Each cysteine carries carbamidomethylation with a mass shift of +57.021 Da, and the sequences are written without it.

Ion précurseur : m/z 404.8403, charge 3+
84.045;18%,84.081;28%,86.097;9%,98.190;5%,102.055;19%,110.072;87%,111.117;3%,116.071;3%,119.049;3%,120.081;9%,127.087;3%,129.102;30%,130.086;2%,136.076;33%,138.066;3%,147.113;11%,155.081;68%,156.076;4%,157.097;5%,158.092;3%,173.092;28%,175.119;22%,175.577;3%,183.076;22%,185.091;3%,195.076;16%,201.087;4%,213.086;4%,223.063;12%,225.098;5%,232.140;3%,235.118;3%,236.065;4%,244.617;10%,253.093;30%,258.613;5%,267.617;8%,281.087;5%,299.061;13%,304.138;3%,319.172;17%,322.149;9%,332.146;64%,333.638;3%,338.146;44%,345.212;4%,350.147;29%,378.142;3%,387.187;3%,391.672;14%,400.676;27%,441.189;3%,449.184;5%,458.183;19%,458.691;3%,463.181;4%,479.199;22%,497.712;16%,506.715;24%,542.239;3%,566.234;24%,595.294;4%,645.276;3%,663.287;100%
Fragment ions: 175.119 = y1 +R, 232.140 = y2 +G, 319.172 = y3 +S, 479.199 = y4 +C, 566.234 = y5 +S, 663.287 = y6 +P, 332.146 = y6^2, 400.676 = y7^2 +H, 506.715 = y9^2 +PD, 338.146 = y9^3, 542.239 = y10^2 +A, 201.087 = b2 +EA, 158.092 = y1-17, 645.276 = y6-18, 391.672 = y7-18^2, 449.184 = y8-18^2, 497.712 = y9-18^2, 183.076 = b2-18, 102.055 = a1, 173.092 = a2, 157.097 = int PS-28, 185.091 = int PS, 213.086 = int PD, 225.098 = int DH-28, 235.118 = int HP, 253.093 = int DH, 304.138 = int HPS-18, 322.149 = int HPS, 350.147 = int PDH, 84.045 = imm. E-18, 110.072 = imm. H
Top candidate: EAPDHPSCSGR (confidence 0.99)
Mods: only the fixed ones | Calculated monoisotopic mass: 1211.4989 Da | Mass error: +0.1 ppm | From protein: Integrin beta-6 (ITGB6, P18564) | Protein positions: 504-514 | Species: Homo sapiens | Precursor neutral mass: 1211.499 Da

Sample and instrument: This sample is of Homo sapiens origin. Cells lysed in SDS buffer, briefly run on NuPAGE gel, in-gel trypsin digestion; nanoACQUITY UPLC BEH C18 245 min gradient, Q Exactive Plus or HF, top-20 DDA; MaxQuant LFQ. Conditions of this sample: material: cultured cells; medium: RPMI 1640 with 10% fetal calf serum. For digestion, trypsin was used. Ion dissociation was performed by HCD.